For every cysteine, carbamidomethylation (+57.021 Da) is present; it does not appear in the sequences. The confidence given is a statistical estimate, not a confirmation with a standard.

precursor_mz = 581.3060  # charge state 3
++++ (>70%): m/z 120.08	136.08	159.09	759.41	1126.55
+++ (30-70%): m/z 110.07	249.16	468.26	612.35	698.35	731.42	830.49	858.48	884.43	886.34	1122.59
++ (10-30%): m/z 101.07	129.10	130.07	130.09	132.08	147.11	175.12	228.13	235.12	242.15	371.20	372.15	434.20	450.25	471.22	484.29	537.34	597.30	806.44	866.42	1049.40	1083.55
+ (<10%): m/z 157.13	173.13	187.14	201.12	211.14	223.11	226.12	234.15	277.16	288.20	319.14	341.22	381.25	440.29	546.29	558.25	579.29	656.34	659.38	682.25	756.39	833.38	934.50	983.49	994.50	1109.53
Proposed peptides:
1) RLVDAGFVWTEPHSK (99%)
Modified residues: none; Formula: C80H120N22O22; Error: +0.8 ppm; Matched intensity: 57%; Protein: 60S ribosomal export protein NMD3 (NMD3, Q96D46); Location: 94-108; Organism: Homo sapiens; Observed mass: 1740.896 Da; Order taken from the database: R1-D4, A5-G6
Annotation: 110.07 (imm. H), 120.08 (imm. F), 129.10 (y1-H2O), 130.09 (y1-NH3), 147.11 (y1), 159.09 (imm. W), 226.12 (y4-NH3^2), 234.15 (y2), 235.12 (internal PH), 371.20 (y3), 434.20 (y7-NH3^2), 450.25 (y4-H2O), 468.26 (y4), 484.29 (b4), 579.29 (y5-H2O), 597.30 (y5), 612.35 (b6), 698.35 (y6), 731.42 (a7), 759.41 (b7), 830.49 (a8), 858.48 (b8), 866.42 (y7-H2O), 884.43 (y7), 983.49 (y8)

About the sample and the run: Species: Homo sapiens. The sample: material: bladder tissue; method: LC-MS/MS, Q Exactive HF. Spectra were acquired by HCD fragmentation.